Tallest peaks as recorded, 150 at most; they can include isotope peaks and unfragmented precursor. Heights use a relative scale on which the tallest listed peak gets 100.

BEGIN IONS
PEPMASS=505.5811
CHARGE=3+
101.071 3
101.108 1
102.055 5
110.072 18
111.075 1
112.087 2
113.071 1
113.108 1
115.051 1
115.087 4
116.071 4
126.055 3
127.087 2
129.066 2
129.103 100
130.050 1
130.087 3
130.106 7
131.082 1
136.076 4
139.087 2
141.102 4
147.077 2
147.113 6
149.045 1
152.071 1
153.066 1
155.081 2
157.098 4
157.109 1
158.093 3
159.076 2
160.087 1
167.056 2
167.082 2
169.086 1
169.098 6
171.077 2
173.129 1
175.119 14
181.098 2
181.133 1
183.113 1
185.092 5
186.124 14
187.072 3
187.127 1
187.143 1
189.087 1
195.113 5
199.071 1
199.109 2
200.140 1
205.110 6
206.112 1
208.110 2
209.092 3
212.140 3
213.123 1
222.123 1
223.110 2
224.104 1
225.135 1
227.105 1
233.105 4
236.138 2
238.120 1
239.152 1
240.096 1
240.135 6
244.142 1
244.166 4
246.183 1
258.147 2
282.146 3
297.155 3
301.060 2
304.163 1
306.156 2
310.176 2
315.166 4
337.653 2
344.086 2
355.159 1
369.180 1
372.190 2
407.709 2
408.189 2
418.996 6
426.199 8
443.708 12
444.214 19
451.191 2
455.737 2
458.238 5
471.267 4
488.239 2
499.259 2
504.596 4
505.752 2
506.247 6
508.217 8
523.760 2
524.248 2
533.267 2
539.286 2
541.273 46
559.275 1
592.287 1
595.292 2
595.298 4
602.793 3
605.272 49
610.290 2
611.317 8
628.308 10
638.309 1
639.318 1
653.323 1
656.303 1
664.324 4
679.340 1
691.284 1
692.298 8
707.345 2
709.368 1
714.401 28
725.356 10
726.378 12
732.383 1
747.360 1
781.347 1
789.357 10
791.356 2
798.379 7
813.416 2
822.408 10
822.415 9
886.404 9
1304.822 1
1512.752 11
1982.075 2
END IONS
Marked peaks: 101.108 -> immonium K, 102.055 -> immonium E, 112.087 -> immonium R-NH3, 113.071 -> b3-H2O++, 157.109 -> y1-H2O, 158.093 -> y1-NH3, 169.098 -> b2-NH3, 175.119 -> y1, 186.124 -> b2, 187.127 -> b2 iso1, 225.135 -> b3-H2O, 282.146 -> int(PPS), 304.163 -> y2, 315.166 -> b6++, 337.653 -> y6-H2O++, 355.159 -> b4-NH3, 372.190 -> b4, 443.708 -> y8++, 455.737 -> b9++, 508.217 -> y4, 523.760 -> b11-H2O++, 541.273 -> y5-CH4SO, 605.272 -> y5, 611.317 -> b6-H2O, 628.308 -> y6-CH4SO, 656.303 -> y12-H2O++, 692.298 -> y6, 725.356 -> y7-CH4SO, 726.378 -> b7, 789.357 -> y7, 822.408 -> y8-CH4SO, 886.404 -> y8
Match: GKGEKEPPSPGM[Oxidation]ER (confidence 98%)
Modified residues: oxidation on M12
Molecular formula: C62H103N19O23S
Calculated monoisotopic mass: 1513.7195 Da
Precursor mass error: +1.3 ppm
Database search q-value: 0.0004
Organism: Homo sapiens
Stretches of unproven order: G1-K2, G3-E4, K5-E6, G11-M12

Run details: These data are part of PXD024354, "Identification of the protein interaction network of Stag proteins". The origin of the sample is Homo sapiens. Experimental condition: strain: HCT116 RAD21-mAID-mClover OsTIR1; material: chromatin-bound protein immunoprecipitate. Enzymatic digestion was performed using trypsin. Acquisition instrument: Q Exactive. Note that fragments of known charge are reported as if singly charged.